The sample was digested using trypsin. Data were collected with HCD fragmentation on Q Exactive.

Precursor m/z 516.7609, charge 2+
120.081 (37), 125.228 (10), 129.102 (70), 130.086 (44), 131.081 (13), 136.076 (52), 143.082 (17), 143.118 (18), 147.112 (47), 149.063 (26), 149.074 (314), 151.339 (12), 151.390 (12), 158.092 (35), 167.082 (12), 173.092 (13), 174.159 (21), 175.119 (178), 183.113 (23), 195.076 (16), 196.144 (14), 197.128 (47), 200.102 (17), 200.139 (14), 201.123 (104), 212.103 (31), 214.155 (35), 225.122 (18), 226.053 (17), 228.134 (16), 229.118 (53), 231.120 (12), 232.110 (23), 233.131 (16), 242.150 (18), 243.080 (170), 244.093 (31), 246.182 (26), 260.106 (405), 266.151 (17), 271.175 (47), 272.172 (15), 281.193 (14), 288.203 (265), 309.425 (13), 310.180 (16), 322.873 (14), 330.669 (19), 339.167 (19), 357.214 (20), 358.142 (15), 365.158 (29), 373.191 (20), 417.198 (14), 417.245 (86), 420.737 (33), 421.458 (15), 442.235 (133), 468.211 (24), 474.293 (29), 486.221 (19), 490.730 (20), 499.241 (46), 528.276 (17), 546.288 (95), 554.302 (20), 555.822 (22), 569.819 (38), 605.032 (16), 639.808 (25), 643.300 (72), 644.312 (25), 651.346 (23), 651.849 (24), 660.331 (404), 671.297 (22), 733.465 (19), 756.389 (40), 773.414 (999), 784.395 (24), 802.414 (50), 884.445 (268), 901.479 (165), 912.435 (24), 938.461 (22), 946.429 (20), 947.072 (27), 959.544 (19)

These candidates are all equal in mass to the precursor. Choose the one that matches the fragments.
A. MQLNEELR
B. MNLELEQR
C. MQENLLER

A
Matches among the b and y ions: 10 for A, 2 for B and 5 for C.

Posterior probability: 0.99
Fragment assignments:
y1+	175.119
y2+	288.203
y3+	417.245
y4+	546.288
y5+	660.331
y5++	330.669
y6+	773.414
y7+	901.479
b2+	260.106
b3+	373.191
y1-NH3+	158.092
y2-NH3+	271.175
y4-H2O+	528.276
y5-NH3+	643.300
y6-NH3+	756.389
y7-NH3+	884.445
y7-H2O++	442.235
b2-NH3+	243.080
a2+	232.110
internal LN-CO	200.139
internal QL-CO	214.155
internal LN	228.134
internal QL	242.150
internal NE	244.093
internal LNEE	486.221